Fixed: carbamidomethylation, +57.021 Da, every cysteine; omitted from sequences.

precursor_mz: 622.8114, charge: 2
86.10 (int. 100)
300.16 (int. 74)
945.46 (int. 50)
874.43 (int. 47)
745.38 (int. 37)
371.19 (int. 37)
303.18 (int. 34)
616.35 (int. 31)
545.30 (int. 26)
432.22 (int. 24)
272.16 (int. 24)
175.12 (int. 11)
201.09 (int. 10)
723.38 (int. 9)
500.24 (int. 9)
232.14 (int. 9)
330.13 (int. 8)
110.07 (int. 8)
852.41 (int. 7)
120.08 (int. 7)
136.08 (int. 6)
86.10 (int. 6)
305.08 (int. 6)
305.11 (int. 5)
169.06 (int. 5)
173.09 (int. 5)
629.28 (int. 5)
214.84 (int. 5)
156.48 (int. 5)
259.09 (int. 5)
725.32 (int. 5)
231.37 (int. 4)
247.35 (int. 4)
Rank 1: [+27.9949]-SALAEEALEAGR
Confidence: high
Modified residues: formylation on the N-terminus
Formula: C51H85N15O21
Calculated monoisotopic mass: 1243.6044 Da
Share of listed intensity explained: 88%
Backbone bonds with an ion: 9 of 11
Matched peaks:
86.10 (int. 100) "imm(L/I)"
300.16 (int. 74) "b3+"
945.46 (int. 50) "y9+"
874.43 (int. 47) "y8+"
745.38 (int. 37) "y7+"
371.19 (int. 37) "b4+"
303.18 (int. 34) "y3+"
616.35 (int. 31) "y6+"
545.30 (int. 26) "y5+"
432.22 (int. 24) "y4+"
272.16 (int. 24) "a3+"
175.12 (int. 11) "y1+"
201.09 (int. 10) "int. AE"
723.38 (int. 9) "unassigned"
500.24 (int. 9) "b5+"
232.14 (int. 9) "y2+"
330.13 (int. 8) "int. AEE"
110.07 (int. 8) "unassigned"
852.41 (int. 7) "unassigned"
120.08 (int. 7) "unassigned"
136.08 (int. 6) "unassigned"
86.10 (int. 6) "unassigned"
305.08 (int. 6) "unassigned"
305.11 (int. 5) "unassigned"
169.06 (int. 5) "b2-H2O+"
173.09 (int. 5) "int. AE-CO"
629.28 (int. 5) "b6+"
214.84 (int. 5) "unassigned"
156.48 (int. 5) "unassigned"
259.09 (int. 5) "int. EE"
725.32 (int. 5) "unassigned"
231.37 (int. 4) "unassigned"
247.35 (int. 4) "unassigned"

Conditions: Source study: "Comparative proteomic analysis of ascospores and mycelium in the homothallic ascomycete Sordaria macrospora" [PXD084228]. Sample origin: Sordaria macrospora. Recorded for this sample: genotype: wild type; medium: SWG medium. Proteins were cut into peptides with trypsin. Data were collected with HCD fragmentation on Q Exactive HF.